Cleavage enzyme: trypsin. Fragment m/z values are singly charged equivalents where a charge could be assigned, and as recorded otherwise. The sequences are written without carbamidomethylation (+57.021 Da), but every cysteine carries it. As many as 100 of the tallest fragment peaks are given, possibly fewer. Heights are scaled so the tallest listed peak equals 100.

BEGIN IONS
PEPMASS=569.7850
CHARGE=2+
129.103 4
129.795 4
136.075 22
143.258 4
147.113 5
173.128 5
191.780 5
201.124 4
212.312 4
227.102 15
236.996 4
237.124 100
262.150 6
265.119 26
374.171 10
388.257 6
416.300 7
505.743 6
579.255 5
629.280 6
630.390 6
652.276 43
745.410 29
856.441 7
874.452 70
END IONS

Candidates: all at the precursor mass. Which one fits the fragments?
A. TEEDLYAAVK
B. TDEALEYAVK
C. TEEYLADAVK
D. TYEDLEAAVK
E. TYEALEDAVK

Option D: TYEDLEAAVK.

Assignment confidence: high, 99%
Peaks accounted for: 129.103: y1-H2O | 136.075: imm(Y) | 147.113: y1 | 237.124: a2 | 265.119: b2 | 388.257: y4 | 630.390: y6 | 745.410: y7 | 856.441: y8-H2O | 874.452: y8